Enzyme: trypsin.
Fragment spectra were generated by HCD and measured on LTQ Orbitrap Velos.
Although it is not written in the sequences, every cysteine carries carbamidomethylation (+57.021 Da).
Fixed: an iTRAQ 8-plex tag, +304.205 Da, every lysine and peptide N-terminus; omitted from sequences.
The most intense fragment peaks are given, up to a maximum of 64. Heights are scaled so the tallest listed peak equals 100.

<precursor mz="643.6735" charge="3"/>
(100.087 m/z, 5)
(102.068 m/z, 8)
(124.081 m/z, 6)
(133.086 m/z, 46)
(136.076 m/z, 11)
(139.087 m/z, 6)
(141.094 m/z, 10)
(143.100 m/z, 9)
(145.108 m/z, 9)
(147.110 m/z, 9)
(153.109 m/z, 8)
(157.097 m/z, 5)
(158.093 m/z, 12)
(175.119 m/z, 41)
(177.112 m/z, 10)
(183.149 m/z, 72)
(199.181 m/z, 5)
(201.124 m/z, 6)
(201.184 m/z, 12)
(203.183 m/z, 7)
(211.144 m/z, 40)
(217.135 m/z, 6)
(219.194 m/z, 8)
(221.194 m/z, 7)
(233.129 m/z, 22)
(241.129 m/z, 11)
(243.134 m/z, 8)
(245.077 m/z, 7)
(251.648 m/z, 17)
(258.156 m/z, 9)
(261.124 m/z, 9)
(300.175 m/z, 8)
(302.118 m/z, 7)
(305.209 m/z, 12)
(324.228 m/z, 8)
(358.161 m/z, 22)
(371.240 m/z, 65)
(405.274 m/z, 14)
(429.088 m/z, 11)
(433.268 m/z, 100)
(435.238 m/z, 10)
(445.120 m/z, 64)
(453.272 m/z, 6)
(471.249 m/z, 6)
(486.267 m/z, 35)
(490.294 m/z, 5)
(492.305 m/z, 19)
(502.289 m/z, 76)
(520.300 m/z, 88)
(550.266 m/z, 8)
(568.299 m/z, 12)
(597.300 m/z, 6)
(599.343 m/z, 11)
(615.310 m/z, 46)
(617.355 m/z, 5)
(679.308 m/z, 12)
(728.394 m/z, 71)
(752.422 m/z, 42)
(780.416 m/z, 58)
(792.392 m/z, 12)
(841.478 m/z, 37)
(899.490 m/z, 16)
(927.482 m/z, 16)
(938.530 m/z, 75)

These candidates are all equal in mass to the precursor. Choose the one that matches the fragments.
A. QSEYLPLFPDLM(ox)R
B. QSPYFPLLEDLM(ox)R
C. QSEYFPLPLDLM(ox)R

Answer: B
In terms of matched b and y ions, the counts are 5 for A, 10 for B and 5 for C.

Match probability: 99%
Labelled peaks:
immonium Y	136.076
y1-NH3	158.093
y1	175.119
y2-CH4SO	258.156
whole tag	305.209
internal PLL	324.228
internal LED	358.161
y3-CH4SO	371.240
a1	405.274
b1	433.268
y3	435.238
internal PLLE	453.272
internal LLED	471.249
y4-CH4SO	486.267
a2	492.305
b2-H2O	502.289
b2	520.300
y4	550.266
internal PLLED	568.299
b3-H2O	599.343
y5-CH4SO	615.310
b3	617.355
y5	679.308
y6-CH4SO	728.394
a4	752.422
b4	780.416
y6	792.392
y7-CH4SO	841.478
a5	899.490
b5	927.482
y8-CH4SO	938.530